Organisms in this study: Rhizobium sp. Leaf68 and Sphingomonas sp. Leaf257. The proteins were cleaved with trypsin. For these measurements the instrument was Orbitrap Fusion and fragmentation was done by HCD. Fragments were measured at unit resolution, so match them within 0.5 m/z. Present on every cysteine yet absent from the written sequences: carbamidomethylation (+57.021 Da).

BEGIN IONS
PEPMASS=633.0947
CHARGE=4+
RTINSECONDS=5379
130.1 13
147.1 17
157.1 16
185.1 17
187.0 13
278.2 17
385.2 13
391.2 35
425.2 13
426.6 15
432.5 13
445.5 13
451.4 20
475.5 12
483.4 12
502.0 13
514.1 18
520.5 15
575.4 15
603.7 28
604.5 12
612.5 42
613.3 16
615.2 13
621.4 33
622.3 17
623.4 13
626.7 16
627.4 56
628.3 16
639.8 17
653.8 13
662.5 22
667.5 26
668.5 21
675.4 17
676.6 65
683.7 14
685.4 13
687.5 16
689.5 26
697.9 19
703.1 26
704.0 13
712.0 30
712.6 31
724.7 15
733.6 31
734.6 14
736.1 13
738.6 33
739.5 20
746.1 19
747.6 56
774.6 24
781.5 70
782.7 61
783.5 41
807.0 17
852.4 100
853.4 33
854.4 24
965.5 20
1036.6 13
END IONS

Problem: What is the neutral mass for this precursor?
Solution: The calculation (m/z − 1.00728) × 4 returns 2528.350 Da.

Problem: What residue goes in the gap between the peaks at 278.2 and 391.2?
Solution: Gap: 113.0 | Match: leucine or isoleucine (L/I) | Residue mass: 113.1

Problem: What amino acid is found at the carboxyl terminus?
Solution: K = lysine.

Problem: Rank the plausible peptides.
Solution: RLDEIKVVVNGAGAAAIACTELMK
Match confidence: confident, 99%

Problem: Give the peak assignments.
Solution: 147.1 [y1], 278.2 [y2], 391.2 [y3], 520.5 [y4], 621.4 [y5], 781.5 [y6], 852.4 [y7], 965.5 [y8], 483.4 [y8²⁺], 1036.6 [y9], 653.8 [y13²⁺], 385.2 [b3], 627.4 [b5], 612.5 [b11²⁺], 676.6 [b13²⁺], 712.0 [b14²⁺], 747.6 [b15²⁺], 667.5 [b13-H2O²⁺], 703.1 [b14-H2O²⁺], 738.6 [b15-H2O²⁺], 622.3 [y5 M+1], 628.3 [b5 M+1], 853.4 [y7 M+1]

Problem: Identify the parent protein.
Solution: NADP-dependent malic enzyme (N4G62_11870, A0ABU5LS02, Sphingomonas sanguinis), residues 189 to 212; number of other genes with the same peptide: 4.

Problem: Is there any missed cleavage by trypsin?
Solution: 2 missed: after R1 and K6.